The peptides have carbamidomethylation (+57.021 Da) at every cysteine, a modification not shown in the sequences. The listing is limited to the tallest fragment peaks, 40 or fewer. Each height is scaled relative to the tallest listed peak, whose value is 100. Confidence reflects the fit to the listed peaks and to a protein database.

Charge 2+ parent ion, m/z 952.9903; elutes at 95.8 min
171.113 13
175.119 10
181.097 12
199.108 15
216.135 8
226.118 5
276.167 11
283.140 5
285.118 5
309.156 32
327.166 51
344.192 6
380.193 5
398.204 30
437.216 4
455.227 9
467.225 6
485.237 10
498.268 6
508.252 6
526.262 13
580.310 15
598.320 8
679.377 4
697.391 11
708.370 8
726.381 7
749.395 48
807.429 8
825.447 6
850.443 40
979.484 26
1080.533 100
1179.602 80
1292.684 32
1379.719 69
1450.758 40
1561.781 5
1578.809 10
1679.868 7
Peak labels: 175.119 -> y1 +R; 276.167 -> y2 +T; 749.395 -> y6; 850.443 -> y7 +T; 979.484 -> y8 +E; 1080.533 -> y9 +T; 1179.602 -> y10 +V; 1292.684 -> y11 +L; 1379.719 -> y12 +S; 1450.758 -> y13 +A; 1578.809 -> y14 +Q; 1679.868 -> y15 +T; 226.118 -> b3 +GAP; 327.166 -> b4 +T; 455.227 -> b5 +Q; 526.262 -> b6 +A; 726.381 -> b8 +SL; 825.447 -> b9 +V; 1561.781 -> y14-NH3; 309.156 -> b4-H2O; 437.216 -> b5-H2O; 508.252 -> b6-H2O; 708.370 -> b8-H2O; 807.429 -> b9-H2O; 498.268 -> a6; 171.113 -> internal PT-CO; 181.097 -> internal PT-H2O; 199.108 -> internal PT; 398.204 -> internal APTQ; 485.237 -> internal PTQAS; 598.320 -> internal PTQASL
Call: GAPTQASLVTETPYNVTR
Certainty: very high, 99%
Mods: none
Precursor error: +1.1 ppm
Cleavages seen: 12 of 17
From protein: Superoxide dismutase, putative (LtaPh_3027600, A0A640KMR3)
Protein positions: 16-33
Taxon: Leishmania tarentolae
Measured neutral mass: 1903.966 Da
Residues the ladder does not order: G1-P3, P13-V16

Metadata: Species in the dataset: Leishmania tarentolae and Trypanosoma cruzi cruzi. Protein digestion was performed with trypsin. For these measurements the instrument was Q Exactive.